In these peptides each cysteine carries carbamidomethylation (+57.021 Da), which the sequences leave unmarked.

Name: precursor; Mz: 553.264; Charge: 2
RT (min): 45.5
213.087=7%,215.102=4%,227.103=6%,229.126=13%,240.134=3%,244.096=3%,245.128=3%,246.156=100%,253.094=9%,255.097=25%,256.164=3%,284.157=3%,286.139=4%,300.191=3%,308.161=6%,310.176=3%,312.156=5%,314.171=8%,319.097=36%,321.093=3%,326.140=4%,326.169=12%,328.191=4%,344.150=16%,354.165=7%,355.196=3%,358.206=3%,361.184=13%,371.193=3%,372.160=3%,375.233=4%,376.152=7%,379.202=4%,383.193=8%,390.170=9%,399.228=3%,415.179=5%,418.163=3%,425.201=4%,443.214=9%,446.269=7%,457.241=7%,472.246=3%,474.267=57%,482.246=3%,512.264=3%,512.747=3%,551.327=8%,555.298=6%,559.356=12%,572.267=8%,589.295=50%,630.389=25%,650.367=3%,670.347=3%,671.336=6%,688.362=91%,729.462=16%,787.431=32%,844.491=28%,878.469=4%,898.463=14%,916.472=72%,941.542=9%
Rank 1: [Acetyl]-M[Oxidation]EVVDIDAR [99%]
Elemental formula: C45H76N12O18S; Backbone bonds with an ion: 7 of 8; Precursor neutral mass: 1104.513 Da; Residues whose order the peaks leave open: A8-R9
Fragment annotation: 246.156 (y2), 361.184 (y3), 474.267 (y4), 589.295 (y5), 688.362 (y6), 787.431 (y7), 916.472 (y8), 319.097 (b2), 418.163 (b3), 457.241 (y4-NH3), 572.267 (y5-NH3), 670.347 (y6-H2O), 671.336 (y6-NH3), 898.463 (y8-H2O), 255.097 (b2-CH4SO), 354.165 (b3-CH4SO), 390.170 (a3), 215.102 (internal VD), 314.171 (internal VVD), 415.179 (internal DIDA), 443.214 (internal EVVD)

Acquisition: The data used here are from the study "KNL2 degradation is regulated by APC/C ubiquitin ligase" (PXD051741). The sample analysed here came from Arabidopsis thaliana. Sample details: extract: IgG bead affinity purification, in-gel tryptic digest. The digestion used trypsin. Instrument for these spectra: maXis.